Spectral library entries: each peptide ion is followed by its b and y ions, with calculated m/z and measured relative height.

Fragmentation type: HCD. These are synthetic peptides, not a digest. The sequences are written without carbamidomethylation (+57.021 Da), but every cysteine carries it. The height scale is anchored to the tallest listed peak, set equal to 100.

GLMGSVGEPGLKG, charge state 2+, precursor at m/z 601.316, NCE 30
(471.2926, 100) [y5]
(900.4785, 71) [y10]
(657.3566, 57) [y7]
(756.4250, 22) [y8]
(843.4570, 21) [y9]
(1031.5190, 21) [y11]
(171.1128, 20) [b2]
(204.1343, 15) [y2]
(302.1533, 6) [b3]
(359.1747, 5) [b4]
(516.2631, 5) [y11^2]
(600.3351, 5) [y6]
(446.2068, 4) [b5]
(317.2183, 3) [y3]
(374.2398, 2) [y4]
(828.3920, 2) [b9]
(545.2752, 1) [b6]
(998.4976, 1) [b11]
(731.3392, 1) [b8]
(378.7162, 1) [y8^2]
(422.2322, 1) [y9^2]
(602.2966, 1) [b7]
(450.7429, 1) [y10^2]
(572.8052, 1) [y12^2]
(885.4135, 1) [b10]

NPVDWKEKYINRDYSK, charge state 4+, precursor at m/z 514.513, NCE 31
(647.6670, 100) [y15^3]
(582.2933, 69) [y13^3]
(615.3161, 64) [y14^3]
(543.9510, 47) [y12^3]
(147.1128, 30) [y1]
(529.7669, 27) [y8^2]
(658.3357, 24) [y10^2]
(499.2587, 20) [b8^2]
(872.9363, 15) [y13^2]
(397.2082, 13) [y3]
(593.8144, 12) [y9^2]
(722.3832, 10) [y11^2]
(448.2352, 9) [y7^2]
(212.1030, 8) [b2]
(815.4229, 7) [y12^2]
(922.4705, 6) [y14^2]
(426.1983, 6) [b4]
(311.1714, 4) [b3]
(234.1448, 3) [y2]

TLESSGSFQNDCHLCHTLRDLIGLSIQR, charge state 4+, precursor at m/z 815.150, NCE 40
(175.1190, 100) [y1]
(215.1390, 100) [b2]
(841.4620, 40) [y14^2]
(1046.5488, 35) [y17^2]
(673.3992, 32) [y6]
(898.0040, 29) [y15^2]
(1161.0837, 28) [y19^2]
(966.5334, 28) [y16^2]
(899.5673, 25) [y8]
(692.9172, 23) [y12^2]
(761.4467, 20) [y13^2]
(303.1775, 15) [y2]
(503.2936, 13) [y4]
(1014.5942, 13) [y9]
(1104.0623, 12) [y18^2]
(1225.1130, 11) [y20^2]
(344.1816, 9) [b3]
(642.3933, 9) [y11^2]

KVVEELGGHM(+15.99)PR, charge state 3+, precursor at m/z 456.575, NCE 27
(570.7770, 100) [y10^2]
(620.3112, 52) [y11^2]
(670.3090, 37) [y6]
(521.2427, 27) [y9^2]
(392.2001, 25) [y7^2]
(272.1717, 18) [y2]
(335.6581, 18) [y6^2]
(585.3243, 18) [b5]
(456.7214, 17) [y8^2]
(419.2071, 15) [y3]
(278.6367, 12) [y4^2]
(613.2875, 11) [y5]
(556.2661, 9) [y4]
(783.3930, 9) [y7]
(307.1474, 8) [y5^2]
(228.1707, 8) [b2]
(475.2587, 8) [b9^2]
(912.4356, 7) [y8]
(1041.4781, 5) [y9]
(548.7764, 4) [b10^2]
(812.4512, 3) [b8]
(327.2391, 3) [b3]
(175.1190, 2) [y1]
(698.4083, 2) [b6]
(755.4298, 1) [b7]
(349.7078, 1) [b6^2]
(293.1658, 1) [b5^2]
(210.1072, 1) [y3^2]

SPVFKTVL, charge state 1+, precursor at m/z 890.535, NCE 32
(284.1605, 100) [b3]
(660.3715, 75) [b6]
(431.2289, 65) [b4]
(559.3239, 43) [b5]
(759.4399, 33) [b7]
(460.3130, 33) [y4]
(185.0921, 23) [b2]
(607.3813, 22) [y5]
(332.2180, 2) [y3]

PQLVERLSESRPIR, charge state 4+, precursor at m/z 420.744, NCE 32
(314.6981, 100) [y5^2]
(528.3057, 76) [y13^3]
(485.6194, 62) [y12^3]
(175.1190, 31) [y1]
(385.2558, 30) [y3]
(226.1186, 17) [b2]
(479.2774, 14) [y8^2]
(447.9247, 13) [y11^3]
(422.7354, 9) [y7^2]
(371.8878, 7) [y9^3]
(414.9019, 5) [y10^3]
(288.2030, 4) [y2]
(339.2027, 4) [b3]
(671.3835, 3) [y11^2]
(502.6193, 3) [b13^3]
(193.1315, 3) [y3^2]
(271.1821, 2) [y4^2]
(379.2194, 2) [y6^2]